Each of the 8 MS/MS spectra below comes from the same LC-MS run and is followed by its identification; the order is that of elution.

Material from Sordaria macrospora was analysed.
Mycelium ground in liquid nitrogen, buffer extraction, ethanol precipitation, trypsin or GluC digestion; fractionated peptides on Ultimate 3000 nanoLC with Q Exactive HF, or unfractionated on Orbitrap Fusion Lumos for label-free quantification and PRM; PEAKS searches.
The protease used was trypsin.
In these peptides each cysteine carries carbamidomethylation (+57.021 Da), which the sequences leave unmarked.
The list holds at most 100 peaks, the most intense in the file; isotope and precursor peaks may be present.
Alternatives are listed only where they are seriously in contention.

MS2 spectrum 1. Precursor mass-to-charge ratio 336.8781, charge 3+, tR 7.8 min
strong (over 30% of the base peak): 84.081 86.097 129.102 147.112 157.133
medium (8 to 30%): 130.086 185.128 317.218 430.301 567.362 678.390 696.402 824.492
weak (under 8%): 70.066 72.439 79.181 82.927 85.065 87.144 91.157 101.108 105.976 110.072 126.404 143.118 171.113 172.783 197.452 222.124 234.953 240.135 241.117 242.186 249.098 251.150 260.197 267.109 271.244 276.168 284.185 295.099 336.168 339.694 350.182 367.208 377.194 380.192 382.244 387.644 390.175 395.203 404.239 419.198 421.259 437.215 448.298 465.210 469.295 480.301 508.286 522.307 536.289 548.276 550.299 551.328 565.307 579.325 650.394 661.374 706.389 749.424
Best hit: AIKEHLGIK
P(correct): 99%
Modified residues: none; Source protein: Uncharacterized protein (SMACR_03237, A0A8S8ZZ89)
Interpreted peaks: {"147.112": "y1", "260.197": "y2", "317.218": "y3", "430.301": "y4", "567.362": "y5", "284.185": "y5++", "696.402": "y6", "824.492": "y7", "469.295": "y8++", "185.128": "b2", "579.325": "b5", "749.424": "b7", "129.102": "y1-H2O", "130.086": "y1-NH3", "242.186": "y2-H2O", "678.390": "y6-H2O", "404.239": "y7-NH3++", "157.133": "a2", "551.328": "a5", "143.118": "internal-LG-CO", "171.113": "internal-LG", "249.098": "internal-EH-H2O", "251.150": "internal-HL", "267.109": "internal-EH", "377.194": "internal-KEH-H2O", "380.192": "internal-EHL", "395.203": "internal-KEH", "421.259": "internal-HLGI", "437.215": "internal-EHLG", "508.286": "internal-IKEH", "84.081": "imm K-NH3", "86.097": "imm L/I", "101.108": "imm K", "110.072": "imm H"}

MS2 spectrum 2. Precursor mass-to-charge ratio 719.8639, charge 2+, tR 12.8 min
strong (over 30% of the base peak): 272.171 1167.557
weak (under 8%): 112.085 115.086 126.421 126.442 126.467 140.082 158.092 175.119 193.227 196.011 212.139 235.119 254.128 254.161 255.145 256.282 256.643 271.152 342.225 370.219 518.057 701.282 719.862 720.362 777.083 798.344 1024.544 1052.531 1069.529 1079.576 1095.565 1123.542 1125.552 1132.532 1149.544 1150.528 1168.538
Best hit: GGRVPHTAFEDPR
P(correct): 90%
Modified residues: none; Source protein: 7alpha-cephem-methoxylase P8 chain (SMACR_02342, A0A8S8ZXA4)
Interpreted peaks: {"175.119": "y1", "272.171": "y2", "271.152": "b3", "370.219": "b4", "1052.531": "b10", "1167.557": "b11", "158.092": "y1-NH3", "254.161": "y2-H2O", "255.145": "y2-NH3", "254.128": "b3-NH3", "1149.544": "b11-H2O", "1150.528": "b11-NH3", "342.225": "a4", "719.862": "precursor++", "235.119": "internal-PH", "720.362": "precursor++ M+1"}

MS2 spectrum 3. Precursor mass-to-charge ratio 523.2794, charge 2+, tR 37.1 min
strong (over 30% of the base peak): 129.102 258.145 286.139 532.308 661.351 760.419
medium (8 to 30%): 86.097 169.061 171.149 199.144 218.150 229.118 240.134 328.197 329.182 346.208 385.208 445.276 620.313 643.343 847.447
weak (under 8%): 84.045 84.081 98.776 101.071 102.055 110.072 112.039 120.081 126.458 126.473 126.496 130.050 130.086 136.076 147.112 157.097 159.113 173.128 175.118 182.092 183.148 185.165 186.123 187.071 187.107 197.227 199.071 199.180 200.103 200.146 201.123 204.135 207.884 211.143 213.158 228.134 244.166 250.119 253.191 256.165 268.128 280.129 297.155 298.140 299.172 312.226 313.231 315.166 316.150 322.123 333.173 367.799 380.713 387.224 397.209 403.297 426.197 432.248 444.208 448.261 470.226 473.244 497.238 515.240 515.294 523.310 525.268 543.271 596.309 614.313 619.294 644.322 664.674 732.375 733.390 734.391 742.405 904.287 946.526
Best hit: (ac)-SGVVESVQAK
P(correct): 99%
Modified residues: acetylation on the N-terminus; Source protein: Outer spore wall protein RRT8 (SMACR_05432, A0A8S8ZLX4)
Interpreted peaks: {"147.112": "y1", "218.150": "y2", "346.208": "y3", "445.276": "y4", "532.308": "y5", "661.351": "y6", "760.419": "y7", "380.713": "y7++", "130.050": "b1", "187.071": "b2", "286.139": "b3", "385.208": "b4", "129.102": "y1-H2O", "130.086": "y1-NH3", "201.123": "y2-NH3", "328.197": "y3-H2O", "329.182": "y3-NH3", "643.343": "y6-H2O", "644.322": "y6-NH3", "742.405": "y7-H2O", "169.061": "b2-H2O", "268.128": "b3-H2O", "102.055": "a1", "258.145": "a3", "157.097": "internal-GV", "159.113": "internal-SV-CO", "171.149": "internal-VV-CO", "187.107": "internal-SV", "199.144": "internal-VV", "200.103": "internal-QA", "228.134": "internal-VQ", "229.118": "internal-VE", "256.165": "internal-GVV", "297.155": "internal-SVQ-H2O", "298.140": "internal-VES-H2O", "299.172": "internal-VQA", "315.166": "internal-SVQ", "316.150": "internal-VES", "444.208": "internal-ESVQ", "84.045": "imm E-H2O", "84.081": "imm K-NH3", "101.071": "imm Q", "200.146": "internal-VV M+1"}

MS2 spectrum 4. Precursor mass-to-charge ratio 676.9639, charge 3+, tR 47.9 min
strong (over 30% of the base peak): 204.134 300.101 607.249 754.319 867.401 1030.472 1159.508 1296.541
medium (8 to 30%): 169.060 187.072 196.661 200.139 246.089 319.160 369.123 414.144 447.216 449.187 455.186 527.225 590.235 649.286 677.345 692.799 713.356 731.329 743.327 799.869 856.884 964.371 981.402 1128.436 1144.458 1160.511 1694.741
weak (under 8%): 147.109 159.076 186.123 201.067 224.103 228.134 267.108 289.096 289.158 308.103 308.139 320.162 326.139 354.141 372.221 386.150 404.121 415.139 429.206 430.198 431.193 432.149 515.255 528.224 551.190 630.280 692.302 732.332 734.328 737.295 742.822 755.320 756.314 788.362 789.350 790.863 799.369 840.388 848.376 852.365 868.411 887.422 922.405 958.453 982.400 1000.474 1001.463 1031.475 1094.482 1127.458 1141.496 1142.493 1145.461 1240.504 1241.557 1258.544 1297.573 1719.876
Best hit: EGMNLTSHEYLFCQDGK
P(correct): 99%
Modified residues: only the fixed ones; Source protein: Uncharacterized protein (SMACR_01474, A0A8S8ZUC3)
Interpreted peaks: {"204.134": "y2", "319.160": "y3", "447.216": "y4", "607.249": "y5", "754.319": "y6", "867.401": "y7", "1030.472": "y8", "1159.508": "y9", "692.302": "y11++", "742.822": "y12++", "799.369": "y13++", "187.072": "b2", "432.149": "b4", "186.123": "y2-H2O", "429.206": "y4-H2O", "430.198": "y4-NH3", "737.295": "y6-NH3", "1141.496": "y9-H2O", "790.863": "y13-NH3++", "1694.741": "y14-NH3", "169.060": "b2-H2O", "300.101": "b3-H2O", "414.144": "b4-H2O", "527.225": "b5-H2O", "852.365": "b8-H2O", "981.402": "b9-H2O", "1258.544": "b11-NH3", "159.076": "a2", "200.139": "internal-NL-CO", "228.134": "internal-NL", "246.089": "internal-MN", "267.108": "internal-HE", "289.096": "internal-CQ", "354.141": "internal-SHE", "404.121": "internal-CQD", "455.186": "internal-TSHE", "551.190": "internal-FCQD", "320.162": "y3 M+1", "528.224": "b5-H2O M+1", "755.320": "y6 M+1", "868.411": "y7 M+1", "982.400": "b9-H2O M+1", "1031.475": "y8 M+1", "1142.493": "y9-H2O M+1", "1160.511": "y9 M+1"}

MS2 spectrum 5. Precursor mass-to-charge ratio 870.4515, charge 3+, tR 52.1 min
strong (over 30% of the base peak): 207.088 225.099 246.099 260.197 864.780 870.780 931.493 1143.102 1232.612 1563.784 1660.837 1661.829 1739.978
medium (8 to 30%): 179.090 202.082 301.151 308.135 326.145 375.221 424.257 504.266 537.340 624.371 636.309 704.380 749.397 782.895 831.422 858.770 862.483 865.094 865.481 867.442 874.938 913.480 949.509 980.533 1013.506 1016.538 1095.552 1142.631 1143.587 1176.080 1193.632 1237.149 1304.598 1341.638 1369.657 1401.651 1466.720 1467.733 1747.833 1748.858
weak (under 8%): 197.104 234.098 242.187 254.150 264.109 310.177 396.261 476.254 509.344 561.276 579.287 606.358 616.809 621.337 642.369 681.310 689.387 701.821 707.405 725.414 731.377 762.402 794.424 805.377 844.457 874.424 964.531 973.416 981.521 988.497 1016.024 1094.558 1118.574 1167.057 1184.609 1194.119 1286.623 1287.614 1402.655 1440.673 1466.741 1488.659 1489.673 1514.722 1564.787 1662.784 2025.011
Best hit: HSTPGVGLISPPPHHDIYSIEDLK
P(correct): 99%
Modified residues: none; Source protein: Glutamate synthase [NADH] (SMACR_02431, A0A8S8ZNE8)
Interpreted peaks: {"260.197": "y2", "375.221": "y3", "504.266": "y4", "704.380": "y6", "867.442": "y7", "980.533": "y8", "1095.552": "y9", "1232.612": "y10", "616.809": "y10++", "1369.657": "y11", "1466.720": "y12", "1563.784": "y13", "1660.837": "y14", "1747.833": "y15", "874.424": "y15++", "1016.024": "y18++", "225.099": "b2", "326.145": "b3", "579.287": "b6", "636.309": "b7", "749.397": "b8", "862.483": "b9", "949.509": "b10", "242.187": "y2-H2O", "1184.609": "y22-NH3++", "207.088": "b2-H2O", "308.135": "b3-H2O", "561.276": "b6-H2O", "731.377": "b8-H2O", "844.457": "b9-H2O", "931.493": "b10-H2O", "197.104": "a2", "864.780": "precursor-NH3+++", "254.150": "internal-PGV", "424.257": "internal-PGVGL", "537.340": "internal-PGVGLI", "681.310": "internal-PPPHHD", "1467.733": "y12 M+1", "1564.787": "y13 M+1", "1661.829": "y14 M+1"}

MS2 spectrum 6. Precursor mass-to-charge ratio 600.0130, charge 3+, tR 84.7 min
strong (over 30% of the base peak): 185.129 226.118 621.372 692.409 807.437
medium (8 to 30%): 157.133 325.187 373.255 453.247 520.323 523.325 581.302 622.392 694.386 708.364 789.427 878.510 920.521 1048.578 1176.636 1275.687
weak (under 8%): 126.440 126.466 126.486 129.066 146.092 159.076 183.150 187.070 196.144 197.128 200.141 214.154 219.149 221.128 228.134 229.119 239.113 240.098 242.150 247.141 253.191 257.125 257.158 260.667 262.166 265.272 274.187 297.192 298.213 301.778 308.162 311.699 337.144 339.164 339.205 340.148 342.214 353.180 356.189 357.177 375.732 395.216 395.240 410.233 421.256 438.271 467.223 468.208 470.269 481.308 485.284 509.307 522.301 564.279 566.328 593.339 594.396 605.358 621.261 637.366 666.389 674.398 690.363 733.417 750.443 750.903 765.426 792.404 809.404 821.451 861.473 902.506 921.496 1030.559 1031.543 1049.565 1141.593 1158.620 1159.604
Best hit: LALPQVQQIDATFVRV
P(correct): 99%
Modified residues: none; Source protein: Protein phosphatase 1 regulatory subunit 7 (SMACR_04650, A0A8S8ZHM9)
Interpreted peaks: {"274.187": "y2", "373.255": "y3", "520.323": "y4", "260.667": "y4++", "621.372": "y5", "692.409": "y6", "807.437": "y7", "920.521": "y8", "1048.578": "y9", "1176.636": "y10", "185.129": "b2", "298.213": "b3", "523.325": "b5", "622.392": "b6", "878.510": "b8", "257.158": "y2-NH3", "674.398": "y6-H2O", "789.427": "y7-H2O", "395.216": "y7-H2O++", "902.506": "y8-H2O", "1030.559": "y9-H2O", "1031.543": "y9-NH3", "1158.620": "y10-H2O", "1159.604": "y10-NH3", "157.133": "a2", "594.396": "a6", "159.076": "internal-DA-CO", "187.070": "internal-DA", "200.141": "internal-QV-CO", "214.154": "internal-QI-CO", "226.118": "internal-PQ", "228.134": "internal-QV", "229.119": "internal-ID", "242.150": "internal-QI", "257.125": "internal-QQ", "325.187": "internal-PQV", "339.205": "internal-LPQ", "357.177": "internal-QID", "438.271": "internal-LPQV", "453.247": "internal-PQVQ", "581.302": "internal-PQVQQ", "694.386": "internal-PQVQQI"}

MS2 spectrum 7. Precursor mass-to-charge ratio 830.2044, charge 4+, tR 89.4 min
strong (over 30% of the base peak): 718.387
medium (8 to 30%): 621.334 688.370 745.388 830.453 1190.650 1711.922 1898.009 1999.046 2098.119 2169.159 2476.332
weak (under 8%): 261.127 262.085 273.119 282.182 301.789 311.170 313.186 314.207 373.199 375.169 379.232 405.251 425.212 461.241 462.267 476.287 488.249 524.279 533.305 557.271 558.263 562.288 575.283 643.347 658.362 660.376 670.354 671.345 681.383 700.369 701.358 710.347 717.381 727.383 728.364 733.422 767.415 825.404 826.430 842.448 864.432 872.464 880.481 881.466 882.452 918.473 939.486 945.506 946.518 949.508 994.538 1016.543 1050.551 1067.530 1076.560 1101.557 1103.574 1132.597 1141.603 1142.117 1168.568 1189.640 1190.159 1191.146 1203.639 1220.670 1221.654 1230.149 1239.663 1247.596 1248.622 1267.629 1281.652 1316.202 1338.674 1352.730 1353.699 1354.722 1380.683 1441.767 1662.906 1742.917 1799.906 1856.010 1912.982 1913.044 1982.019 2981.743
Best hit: SLIM(ox)NLGPPPLAVTWNRPQISANLPPVYSR
P(correct): 99%
Modified residues: oxidation on M4; Source protein: Ras-GAP domain-containing protein (SMACR_02368, A0A8S8ZSU8)
Interpreted peaks: {"425.212": "y3", "524.279": "y4", "621.334": "y5", "311.170": "y5++", "718.387": "y6", "945.506": "y8", "1016.543": "y9", "1103.574": "y10", "1441.767": "y13", "533.305": "y14+++", "1711.922": "y15", "1898.009": "y16", "949.508": "y16++", "1999.046": "y17", "2098.119": "y18", "2169.159": "y19", "1141.603": "y20++", "1190.159": "y21++", "2476.332": "y22", "314.207": "b3", "461.241": "b4", "575.283": "b5", "688.370": "b6", "745.388": "b7", "842.448": "b8", "939.486": "b9", "1220.670": "b12", "700.369": "y6-H2O", "701.358": "y6-NH3", "1982.019": "y17-NH3", "1076.560": "y19-NH3++", "1230.149": "y22-NH3++", "557.271": "b5-H2O", "558.263": "b5-NH3", "670.354": "b6-H2O", "671.345": "b6-NH3", "727.383": "b7-H2O", "728.364": "b7-NH3", "825.404": "b8-NH3", "1132.597": "b11-NH3", "1203.639": "b12-NH3", "660.376": "a6", "261.127": "internal-IM(ox)", "262.085": "internal-M(ox)N", "273.119": "internal-SAN", "282.182": "internal-PLA", "375.169": "internal-IM(ox)N", "379.232": "internal-PPLA", "405.251": "internal-PPPL", "476.287": "internal-PPPLA", "488.249": "internal-LIM(ox)N", "1190.650": "y21++ M+1", "1191.146": "y21++ M+2"}

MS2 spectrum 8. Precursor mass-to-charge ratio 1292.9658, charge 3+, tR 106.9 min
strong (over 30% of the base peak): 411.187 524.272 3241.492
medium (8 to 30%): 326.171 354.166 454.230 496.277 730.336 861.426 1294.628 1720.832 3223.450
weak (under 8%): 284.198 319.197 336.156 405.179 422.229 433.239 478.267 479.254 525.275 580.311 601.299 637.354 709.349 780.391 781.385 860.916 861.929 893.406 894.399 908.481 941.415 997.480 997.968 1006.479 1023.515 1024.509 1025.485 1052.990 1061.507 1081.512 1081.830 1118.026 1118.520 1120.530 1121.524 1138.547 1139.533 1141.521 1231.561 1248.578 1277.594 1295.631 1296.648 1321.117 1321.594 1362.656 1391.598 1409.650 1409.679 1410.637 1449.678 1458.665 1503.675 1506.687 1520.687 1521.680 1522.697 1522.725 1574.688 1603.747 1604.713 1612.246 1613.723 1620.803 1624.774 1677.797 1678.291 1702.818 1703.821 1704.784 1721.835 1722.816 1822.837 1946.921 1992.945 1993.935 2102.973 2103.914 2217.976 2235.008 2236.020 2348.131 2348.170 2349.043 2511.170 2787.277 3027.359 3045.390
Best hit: (pyro)-QELGLLPVEQFEYLNQGNTPTIDGVDDKAEFNATK
P(correct): 99%
Modified residues: cyclisation to pyroglutamate on the N-terminus; Source protein: Uncharacterized protein (SMACR_04508, A0A8S8ZUT6)
Interpreted peaks: {"319.197": "y3", "433.239": "y4", "580.311": "y5", "709.349": "y6", "780.391": "y7", "908.481": "y8", "1023.515": "y9", "1138.547": "y10", "1294.628": "y12", "1409.650": "y13", "1522.725": "y14", "1720.832": "y16", "860.916": "y16++", "1992.945": "y19", "2235.008": "y21", "1118.026": "y21++", "2348.131": "y22", "2511.170": "y23", "2787.277": "y25", "1522.697": "y27++", "354.166": "b3", "411.187": "b4", "524.272": "b5", "637.354": "b6", "1722.816": "b31++", "1006.479": "y9-NH3", "1120.530": "y10-H2O", "1277.594": "y12-NH3", "1702.818": "y16-H2O", "2102.973": "y20-H2O", "2217.976": "y21-NH3", "1449.678": "y26-NH3++", "3027.359": "y27-NH3", "3223.450": "y29-NH3", "1612.246": "y29-NH3++", "336.156": "b3-H2O", "326.171": "a3", "496.277": "a5", "284.198": "internal-LGL", "405.179": "internal-EQF", "454.230": "internal-PVEQ", "601.299": "internal-PVEQF", "730.336": "internal-PVEQFE", "525.275": "b5 M+1", "1121.524": "y10-H2O M+1", "1295.631": "y12 M+1", "1703.821": "y16-H2O M+1", "1721.835": "y16 M+1", "1993.935": "y19 M+1", "2236.020": "y21 M+1"}